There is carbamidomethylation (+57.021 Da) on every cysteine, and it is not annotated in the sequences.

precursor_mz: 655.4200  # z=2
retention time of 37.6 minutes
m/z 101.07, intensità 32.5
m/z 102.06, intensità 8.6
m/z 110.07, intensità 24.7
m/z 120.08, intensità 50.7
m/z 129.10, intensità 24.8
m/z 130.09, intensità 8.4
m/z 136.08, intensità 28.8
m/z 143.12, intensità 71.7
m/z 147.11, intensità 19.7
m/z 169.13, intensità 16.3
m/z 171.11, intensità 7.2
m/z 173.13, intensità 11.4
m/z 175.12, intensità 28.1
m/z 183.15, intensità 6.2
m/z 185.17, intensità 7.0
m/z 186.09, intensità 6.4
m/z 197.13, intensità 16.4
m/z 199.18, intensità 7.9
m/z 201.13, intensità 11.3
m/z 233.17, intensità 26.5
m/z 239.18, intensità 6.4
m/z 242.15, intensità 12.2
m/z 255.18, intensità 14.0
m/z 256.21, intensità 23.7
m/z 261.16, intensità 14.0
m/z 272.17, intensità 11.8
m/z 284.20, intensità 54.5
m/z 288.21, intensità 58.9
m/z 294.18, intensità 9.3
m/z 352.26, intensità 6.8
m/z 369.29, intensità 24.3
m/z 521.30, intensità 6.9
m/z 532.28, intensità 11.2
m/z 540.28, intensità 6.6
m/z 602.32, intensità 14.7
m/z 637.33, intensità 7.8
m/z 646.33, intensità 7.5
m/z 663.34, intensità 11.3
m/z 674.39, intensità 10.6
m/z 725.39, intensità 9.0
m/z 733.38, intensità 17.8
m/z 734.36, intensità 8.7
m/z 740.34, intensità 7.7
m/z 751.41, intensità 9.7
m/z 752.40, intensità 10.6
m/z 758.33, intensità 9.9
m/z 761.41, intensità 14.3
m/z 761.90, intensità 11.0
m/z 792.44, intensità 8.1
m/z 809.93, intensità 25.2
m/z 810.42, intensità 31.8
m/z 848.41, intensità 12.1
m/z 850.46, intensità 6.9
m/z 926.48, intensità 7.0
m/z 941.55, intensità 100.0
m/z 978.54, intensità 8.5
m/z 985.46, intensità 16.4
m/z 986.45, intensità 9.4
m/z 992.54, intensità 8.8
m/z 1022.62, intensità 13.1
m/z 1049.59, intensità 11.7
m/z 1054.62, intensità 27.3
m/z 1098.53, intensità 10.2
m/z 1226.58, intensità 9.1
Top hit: LK(me)LPAVVTADLR
Confidence: 40%
Observed mass: 1308.825 Da
Fragment annotation: 941.55 [y9], 288.21 [y2], 175.12 [y1], 1054.62 [y10], 369.29 [b3], 256.21 [b2], 1022.62 [b10], 674.39 [y6], 352.26 [b3-NH3], 239.18 [b2-NH3]

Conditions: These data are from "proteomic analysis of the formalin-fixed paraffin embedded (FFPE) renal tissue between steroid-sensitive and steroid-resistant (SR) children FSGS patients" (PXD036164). This one is from Homo sapiens. Conditions of this sample: material: kidney biopsy, formalin-fixed paraffin-embedded; clinical group: focal segmental glomerulosclerosis (children). Proteolytic enzyme: trypsin. Fragmentation: HCD; instrument: Q Exactive HF.